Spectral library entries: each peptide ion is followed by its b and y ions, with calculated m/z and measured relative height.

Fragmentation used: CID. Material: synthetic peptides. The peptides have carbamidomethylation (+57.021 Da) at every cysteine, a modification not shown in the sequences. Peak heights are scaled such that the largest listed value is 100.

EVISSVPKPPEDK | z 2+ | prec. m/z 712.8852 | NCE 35
229.118; 4 b2
262.140; 5 y2
342.202; 3 b3
357.195; 1 y6^2
391.182; 1 y3
405.721; 1 y7^2
420.745; 1 b8^2
429.234; 3 b4
455.256; 1 y8^2
469.271; 1 b9^2
488.235; 3 y4
516.266; 3 b5
542.288; 13 y10^2
582.319; 2 b11^2
585.288; 33 y5
598.830; 27 y11^2
615.335; 9 b6
648.364; 7 y12^2
810.436; 100 y7
840.483; 2 b8
909.504; 11 y8
937.535; 2 b9
996.536; 11 y9
1034.588; 1 b10
1083.568; 18 y10
1163.631; 11 b11
1196.652; 4 y11
1278.658; 5 b12
1295.721; 1 y12

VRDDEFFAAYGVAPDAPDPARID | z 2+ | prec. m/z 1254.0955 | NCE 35
371.204; 2 b3
403.230; 1 y3
474.267; 1 y4
486.231; 9 b4
569.280; 1 y11^2
571.320; 100 y5
615.273; 3 b5
636.288; 1 b11^2
647.325; 1 y13^2
686.347; 4 y6
721.341; 3 b13^2
762.342; 1 b6
764.376; 1 y15^2
783.400; 2 y7
827.381; 1 b15^2
854.437; 66 y8
873.428; 1 y17^2
909.410; 2 b7
911.426; 1 b17^2
946.963; 1 y18^2
969.464; 1 y9
980.447; 3 b8
1011.484; 1 y19^2
1017.466; 1 b19^2
1051.484; 3 b9
1066.516; 7 y10
1126.511; 1 y21^2
1131.035; 13 b21^2
1137.553; 5 y11
1187.577; 8 b22^2
1204.561; 1 y22^2
1214.548; 4 b10
1236.622; 3 y12
1271.569; 2 b11
1293.643; 4 y13
1370.638; 5 b12
1441.675; 8 b13
1456.707; 3 y14
1527.744; 3 y15
1538.727; 1 b14
1598.781; 2 y16
1653.754; 92 b15
1724.792; 3 b16
1745.849; 1 y17
1821.844; 1 b17
1892.918; 2 y18
1936.871; 64 b18

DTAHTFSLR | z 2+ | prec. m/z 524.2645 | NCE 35
175.119; 9 y1
213.093; 1 b4^2
217.082; 4 b2
261.655; 1 y4^2
288.119; 4 b3
288.203; 4 y2
312.179; 1 y5^2
337.151; 1 b6^2
375.235; 15 y3
380.667; 80 b7^2
380.709; 80 y6^2
416.227; 37 y7^2
425.178; 23 b4
437.209; 1 b8^2
466.751; 51 y8^2
522.303; 1 y4
526.226; 1 b5
623.351; 100 y5
673.294; 3 b6
760.326; 33 b7
760.410; 33 y6
831.447; 12 y7
873.410; 3 b8
932.495; 1 y8

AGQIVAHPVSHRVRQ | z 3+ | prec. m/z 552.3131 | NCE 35
257.124; 17 b3
279.677; 1 y4^2
303.178; 1 y2
339.190; 1 b7^2
348.207; 1 y5^2
370.208; 9 b4
391.723; 1 y6^2
402.246; 1 y3
437.251; 1 b9^2
441.257; 5 y7^2
469.277; 7 b5
489.783; 22 y8^2
540.314; 6 b6
549.296; 1 b11^2
558.313; 9 y9^2
558.347; 9 y4
593.831; 71 y10^2
627.347; 2 b12^2
643.365; 100 y11^2
677.373; 6 b7
695.406; 1 y5
699.907; 94 y12^2
754.931; 4 b14^2
763.937; 7 y13^2
774.426; 1 b8
782.438; 1 y6
792.448; 2 y14^2
873.494; 1 b9
881.506; 1 y7
960.526; 1 b10
978.559; 1 y8

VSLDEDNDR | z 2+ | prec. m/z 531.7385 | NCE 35
175.119; 9 y1
187.108; 16 b2
260.112; 2 y4^2
290.146; 4 y2
300.192; 2 b3
324.633; 1 y5^2
382.146; 10 y6^2
404.189; 11 y3
415.219; 20 b4
438.688; 74 y7^2
482.204; 21 y8^2
519.216; 32 y4
544.261; 4 b5
648.258; 48 y5
659.288; 5 b6
763.285; 100 y6
773.331; 3 b7
876.369; 85 y7
888.358; 12 b8
963.401; 30 y8

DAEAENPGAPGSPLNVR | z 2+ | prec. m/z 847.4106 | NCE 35
274.187; 1 y2
316.114; 1 b3
387.151; 2 b4
388.230; 2 y3
420.240; 1 y8^2
484.270; 1 y10^2
501.314; 1 y4
516.194; 3 b5
532.796; 1 y11^2
589.817; 2 y12^2
598.367; 13 y5
630.237; 10 b6
654.339; 1 y13^2
685.399; 2 y6
689.857; 3 y14^2
727.289; 1 b7
742.421; 2 y7
754.379; 2 y15^2
784.311; 3 b8
839.473; 100 y8
855.348; 16 b9
910.510; 5 y9
952.401; 1 b10
967.532; 3 y10
1009.422; 1 b11
1064.585; 40 y11
1096.454; 6 b12
1178.628; 8 y12
1193.507; 1 b13
1306.591; 1 b14
1307.670; 2 y13
1378.707; 1 y14
1420.634; 1 b15
1519.702; 2 b16

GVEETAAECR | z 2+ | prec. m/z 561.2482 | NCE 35
157.097; 1 b2
175.119; 4 y1
286.140; 8 b3
303.637; 1 y5^2
335.150; 38 y2
354.161; 2 y6^2
415.182; 16 b4
418.682; 1 y7^2
464.192; 62 y3
483.203; 44 y8^2
516.230; 33 b5
535.229; 100 y4
587.267; 41 b6
606.266; 68 y5
658.304; 34 b7
707.314; 48 y6
787.347; 21 b8
836.357; 33 y7
947.378; 10 b9
965.399; 16 y8

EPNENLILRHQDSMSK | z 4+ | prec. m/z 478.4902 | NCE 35
147.113; 1 y1
183.096; 1 y3^2
227.103; 1 b2
234.145; 1 y2
278.125; 1 y7^3
284.126; 1 y5^2
330.159; 1 y8^3
341.146; 1 b3
348.155; 1 y6^2
365.185; 1 y3
367.854; 1 y9^3
405.549; 5 y10^3
406.219; 1 b10^3
416.685; 1 y7^2
443.243; 5 y11^3
452.217; 2 y4
470.188; 100 b4
487.248; 1 b12^3
494.735; 1 y8^2
516.258; 1 b13^3
540.296; 1 b9^2
551.277; 7 y9^2
559.939; 1 b14^3
562.286; 21 y14^3
567.244; 1 y5
584.231; 1 b5
588.949; 1 b15^3
594.637; 1 y15^3
607.819; 3 y10^2
608.825; 1 b10^2
664.361; 1 y11^2
672.855; 1 b11^2
695.303; 1 y6
697.315; 1 b6
721.383; 1 y12^2
730.368; 1 b12^2
810.399; 1 b7
832.362; 1 y7
842.925; 1 y14^2

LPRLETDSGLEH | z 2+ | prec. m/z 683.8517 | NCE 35
211.144; 1 b2
285.119; 8 y2
329.146; 1 y6^2
367.245; 3 b3
398.203; 3 y3
413.227; 1 b7^2
444.191; 1 y8^2
455.225; 7 y4
480.329; 3 b4
485.254; 2 b9^2
541.796; 2 b10^2
542.257; 58 y5
578.783; 6 y10^2
606.317; 4 b11^2
609.372; 13 b5
627.310; 9 y11^2
657.284; 4 y6
710.420; 3 b6
758.332; 8 y7
825.446; 85 b7
887.374; 2 y8
912.479; 8 b8
969.500; 11 b9
1000.458; 4 y9
1082.584; 39 b10
1156.559; 1 y10
1211.627; 100 b11
1253.612; 1 y11

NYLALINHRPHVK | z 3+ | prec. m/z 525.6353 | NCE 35
192.124; 1 y3^2
246.181; 1 y2
278.114; 7 b2
318.701; 1 y5^2
383.240; 1 y3
387.230; 1 y6^2
391.198; 9 b3
444.252; 1 y7^2
462.235; 1 b4
470.256; 1 b8^2
480.293; 1 y4
500.794; 5 y8^2
548.307; 1 b9^2
557.336; 6 y9^2
575.319; 1 b5
592.854; 47 y10^2
596.833; 1 b10^2
636.394; 1 y5
649.396; 100 y11^2
665.362; 1 b11^2
688.403; 1 b6
714.897; 3 b12^2
730.928; 3 y12^2
773.453; 1 y6
802.446; 1 b7
887.496; 1 y7
939.505; 1 b8
1000.580; 1 y8
1095.606; 1 b9

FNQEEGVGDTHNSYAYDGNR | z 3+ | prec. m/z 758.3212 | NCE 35
231.109; 1 y4^2
262.119; 8 b2
289.162; 2 y2
346.183; 13 y3
348.159; 1 y6^2
390.177; 5 b3
461.210; 8 y4
473.207; 1 y8^2
519.220; 8 b4
530.228; 2 y9^2
598.758; 6 y10^2
624.274; 17 y5
648.262; 10 b5
649.281; 52 y11^2
695.311; 25 y6
705.284; 7 b6
706.795; 12 y12^2
708.295; 10 b13^2
735.306; 100 y13^2
784.840; 16 y14^2
789.826; 2 b14^2
804.352; 15 b7
813.351; 75 y15^2
825.345; 10 b15^2
858.374; 11 y7
861.374; 3 b8
877.872; 56 y16^2
942.393; 73 y17^2
945.406; 9 y8
964.390; 4 b17^2
976.401; 9 b9
1006.422; 50 y18^2
1049.922; 2 b19^2
1059.449; 9 y9
1063.444; 8 y19^2
1077.448; 1 b10
1196.508; 2 y10
1214.507; 1 b11
1297.556; 3 y11
1328.550; 4 b12
1415.582; 1 b13
1469.604; 1 y13
1649.683; 1 b15

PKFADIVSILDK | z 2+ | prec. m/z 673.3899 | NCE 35
226.155; 27 b2
262.140; 11 y2
373.223; 19 b3
375.224; 20 y3
386.224; 9 b7^2
394.250; 4 y7^2
444.261; 17 b4
486.282; 15 b9^2
487.282; 39 y9^2
488.308; 19 y4
559.287; 33 b5
575.340; 20 y5
600.337; 50 b11^2
624.864; 28 y11^2
771.440; 24 b7
787.492; 31 y7
858.472; 22 b8
902.519; 31 y8
971.556; 36 b9
973.556; 47 y9
1084.640; 16 b10
1120.625; 100 y10
1199.667; 33 b11
1248.720; 2 y11

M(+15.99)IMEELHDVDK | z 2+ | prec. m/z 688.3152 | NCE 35
261.127; 23 b2
262.140; 18 y2
307.151; 1 y5^2
361.208; 18 y3
392.167; 26 b3
428.214; 3 y7^2
476.235; 38 y4
492.735; 1 y8^2
508.215; 2 b8^2
521.210; 9 b4
558.255; 30 y9^2
613.294; 48 y5
615.263; 7 b10^2
650.252; 14 b5
726.378; 34 y6
763.336; 9 b6
855.421; 36 y7
900.395; 25 b7
984.463; 56 y8
1015.422; 23 b8
1114.491; 24 b9
1115.504; 100 y9
1228.588; 3 y10
1229.518; 25 b10

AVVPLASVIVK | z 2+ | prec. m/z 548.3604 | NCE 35
171.113; 9 b2
246.181; 2 y2
270.181; 27 b3
273.186; 1 y5^2
308.705; 1 y6^2
359.265; 5 y3
365.247; 1 y7^2
367.234; 1 b4
413.773; 71 y8^2
458.334; 16 y4
463.308; 54 y9^2
480.318; 3 b5
512.842; 3 y10^2
551.355; 1 b6
616.403; 4 y6
638.387; 4 b7
729.487; 2 y7
737.456; 4 b8
826.540; 100 y8
850.540; 1 b9
925.608; 9 y9
949.608; 4 b10
1024.677; 1 y10